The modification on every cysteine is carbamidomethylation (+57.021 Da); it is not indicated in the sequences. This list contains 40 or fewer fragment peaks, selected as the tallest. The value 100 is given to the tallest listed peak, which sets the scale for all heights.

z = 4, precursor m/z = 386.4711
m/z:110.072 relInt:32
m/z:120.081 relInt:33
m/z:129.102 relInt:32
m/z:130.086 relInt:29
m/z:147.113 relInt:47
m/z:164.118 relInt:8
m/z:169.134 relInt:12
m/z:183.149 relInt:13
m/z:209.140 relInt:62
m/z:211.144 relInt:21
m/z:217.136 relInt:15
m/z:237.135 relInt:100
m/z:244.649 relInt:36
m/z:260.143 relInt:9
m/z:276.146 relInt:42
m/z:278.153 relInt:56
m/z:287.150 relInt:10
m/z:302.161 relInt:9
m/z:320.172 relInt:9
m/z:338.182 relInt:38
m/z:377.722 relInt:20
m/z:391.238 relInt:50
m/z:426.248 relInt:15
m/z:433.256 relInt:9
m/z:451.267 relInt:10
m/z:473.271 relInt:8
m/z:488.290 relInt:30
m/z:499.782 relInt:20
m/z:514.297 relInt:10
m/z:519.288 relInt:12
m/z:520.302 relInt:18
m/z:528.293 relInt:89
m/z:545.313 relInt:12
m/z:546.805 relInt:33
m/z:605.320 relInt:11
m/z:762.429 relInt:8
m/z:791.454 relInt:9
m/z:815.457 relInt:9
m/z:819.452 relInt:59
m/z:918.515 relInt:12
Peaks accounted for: y1 +K 147.113, y2 +M 278.153, y3 +L 391.238, y4 +P 488.290, y4++ 244.649, y5 +G 545.313, y8++ +RPF 473.271, y9++ +F 546.805, b2 +HV 237.135, b3 +T 338.182, b4 +L 451.267, b6++ +FR 377.722, b7++ +P 426.248, b8++ +F 499.782, b9++ +G 528.293, y1-H2O 129.102, y1-NH3 130.086, y2-H2O 260.143, b3-H2O 320.172, b4-H2O 433.256, b9-H2O++ 519.288, a2 209.140, internal-PL-CO 183.149, internal-PL 211.144, imm(H) 110.072, imm(F) 120.081
Proposed sequence: HVTLFRPFGPLMK
ID confidence: firm
Mods: none | Elemental formula: C74H115N19O15S | Mass error: +0.8 ppm | Explained intensity: 78%

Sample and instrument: Taxonomy: Homo sapiens. For digestion, trypsin was used. Fragmentation = HCD.